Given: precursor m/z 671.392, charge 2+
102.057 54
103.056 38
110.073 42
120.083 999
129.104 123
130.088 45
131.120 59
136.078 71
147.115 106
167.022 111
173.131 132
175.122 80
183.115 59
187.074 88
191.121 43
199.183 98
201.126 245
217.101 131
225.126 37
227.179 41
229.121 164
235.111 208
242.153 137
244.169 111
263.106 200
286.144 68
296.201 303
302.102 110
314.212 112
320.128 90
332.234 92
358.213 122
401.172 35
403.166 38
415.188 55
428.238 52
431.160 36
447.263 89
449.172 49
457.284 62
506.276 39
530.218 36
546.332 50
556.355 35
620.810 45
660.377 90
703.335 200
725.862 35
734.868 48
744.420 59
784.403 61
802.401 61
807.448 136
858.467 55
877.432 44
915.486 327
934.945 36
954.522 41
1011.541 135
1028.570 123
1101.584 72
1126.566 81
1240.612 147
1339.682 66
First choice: LSIIGNGMVVNPK
Estimated confidence: 99%
Runners-up: none
Modified residues: none
Elemental formula: C59H104N16O17S
Calculated monoisotopic mass: 1340.7486 Da
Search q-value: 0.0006
Peak assignments:
129.104 y1-H2O
130.088 y1-NH3
147.115 y1
173.131 a2
183.115 b2-H2O
201.126 b2
244.169 y2
296.201 b3-H2O
314.212 b3
358.213 y3
457.284 y4
506.276 y10-NH3^2
556.355 y5
744.420 y7
858.467 y8
915.486 y9
1011.541 y10-NH3
1028.570 y10

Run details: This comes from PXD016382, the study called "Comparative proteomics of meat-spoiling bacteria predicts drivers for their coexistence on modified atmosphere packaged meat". Conditions of this sample: material: bacterial cells; medium: meat simulation medium; time: exponential growth phase. The sample was digested using trypsin. Acquisition details: instrument Q Exactive HF-X, fragmentation HCD.